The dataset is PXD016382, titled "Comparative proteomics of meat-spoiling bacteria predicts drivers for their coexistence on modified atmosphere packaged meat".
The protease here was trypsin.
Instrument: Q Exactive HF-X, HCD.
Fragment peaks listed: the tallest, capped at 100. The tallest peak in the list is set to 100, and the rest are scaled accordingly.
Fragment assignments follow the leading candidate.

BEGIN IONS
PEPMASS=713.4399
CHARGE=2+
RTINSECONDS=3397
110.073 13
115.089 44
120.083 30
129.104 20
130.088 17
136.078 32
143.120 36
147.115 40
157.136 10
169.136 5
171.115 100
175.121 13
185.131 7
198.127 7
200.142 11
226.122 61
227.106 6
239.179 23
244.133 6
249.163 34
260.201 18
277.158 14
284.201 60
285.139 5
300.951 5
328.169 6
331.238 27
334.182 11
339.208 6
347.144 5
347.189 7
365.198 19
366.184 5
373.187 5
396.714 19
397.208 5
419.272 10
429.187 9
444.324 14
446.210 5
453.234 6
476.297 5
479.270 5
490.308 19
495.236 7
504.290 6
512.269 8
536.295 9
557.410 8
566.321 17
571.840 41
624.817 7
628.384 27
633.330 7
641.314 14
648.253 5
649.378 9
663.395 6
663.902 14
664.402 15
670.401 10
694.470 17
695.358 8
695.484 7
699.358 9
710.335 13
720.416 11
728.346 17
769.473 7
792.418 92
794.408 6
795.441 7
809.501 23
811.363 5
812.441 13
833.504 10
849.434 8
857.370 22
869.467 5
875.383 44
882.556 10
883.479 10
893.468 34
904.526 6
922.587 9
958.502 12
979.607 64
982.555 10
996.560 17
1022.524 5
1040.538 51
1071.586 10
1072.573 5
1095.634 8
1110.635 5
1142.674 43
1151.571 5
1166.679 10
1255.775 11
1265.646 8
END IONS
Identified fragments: 147.115 = y1 +K, 260.201 = y2 +L, 331.238 = y3 +A, 444.324 = y4 +I, 557.410 = y5 +L, 694.470 = y6 +H, 809.501 = y7 +D, 922.587 = y8 +I, 979.607 = y9 +G, 490.308 = y9(2+), 1142.674 = y10 +Y, 571.840 = y10(2+), 628.384 = y11(2+) +L, 663.902 = y12(2+) +A, 171.115 = b2 +VA, 284.201 = b3 +L, 504.290 = b5 +YG, 869.467 = b8 +IDH, 982.555 = b9 +L, 1095.634 = b10 +I, 1166.679 = b11 +A, 129.104 = y1-18, 130.088 = y1-17, 143.120 = a2, 476.297 = a5, 334.182 = int(LYG), 366.184 = int(IDH), 479.270 = int(IDHL), 110.073 = imm. H, 136.078 = imm. Y, 664.402 = y12(2+) M+1
Match: VALYGIDHLIALK
Match probability: 0.99
Calculated mass: 1424.8391 Da
Matched intensity: 43%
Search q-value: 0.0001
Observed mass: 1424.865 Da
Order taken from the database: none
Likely co-fragmented peptide: NLHFESM(ox)PQFTPELFMR [z=3] - 175.121 = y1, 365.198 = b3, 453.234 = y3, 512.269 = b4, 566.321 = y4, 641.314 = b5, 728.346 = b6, 792.418 = y6, 875.383 = b7, 893.468 = y7, 1040.538 = y8, 1265.646 = y10